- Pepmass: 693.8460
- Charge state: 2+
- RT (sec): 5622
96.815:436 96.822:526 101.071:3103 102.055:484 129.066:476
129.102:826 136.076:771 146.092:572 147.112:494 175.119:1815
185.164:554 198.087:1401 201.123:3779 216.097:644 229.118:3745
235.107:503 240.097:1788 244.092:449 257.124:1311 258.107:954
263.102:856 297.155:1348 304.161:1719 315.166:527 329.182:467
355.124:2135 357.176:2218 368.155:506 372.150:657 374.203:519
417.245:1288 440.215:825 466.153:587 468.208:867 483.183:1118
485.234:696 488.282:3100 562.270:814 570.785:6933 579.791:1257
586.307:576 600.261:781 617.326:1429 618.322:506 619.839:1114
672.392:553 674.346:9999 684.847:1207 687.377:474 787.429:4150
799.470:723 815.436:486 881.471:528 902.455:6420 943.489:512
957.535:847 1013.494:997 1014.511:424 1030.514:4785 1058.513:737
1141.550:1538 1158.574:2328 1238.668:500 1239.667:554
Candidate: VEQQDLGEAIER (almost certain, 99%)
Modifications: none | Calculated monoisotopic mass: 1385.6787 Da | Share of listed intensity explained: 74% | Cleavages seen: 10 of 11 | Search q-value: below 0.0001 | Residues whose order the peaks leave open: V1-E2
Annotation: 175.12 (y1); 304.16 (y2); 417.25 (y3); 488.28 (y4); 617.33 (y5); 674.35 (y6); 787.43 (y7); 902.46 (y8); 1030.51 (y9); 1158.57 (y10); 579.79 (y10²⁺); 229.12 (b2); 357.18 (b3); 485.23 (b4); 600.26 (b5); 1013.49 (y9-NH3); 1141.55 (y10-NH3); 570.79 (y10-H2O²⁺); 468.21 (b4-NH3); 201.12 (a2); 329.18 (a3); 684.85 (precursor-H2O²⁺); 216.10 (internal QD-CO); 240.10 (internal EQ-H2O); 244.09 (internal QD); 257.12 (internal QQ); 258.11 (internal EQ); 372.15 (internal QQD); 101.07 (imm. Q); 102.06 (imm. E)

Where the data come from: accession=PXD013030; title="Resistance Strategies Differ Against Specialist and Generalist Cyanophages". enzyme=trypsin. The spectra come from Q Exactive, and fragmentation was by HCD.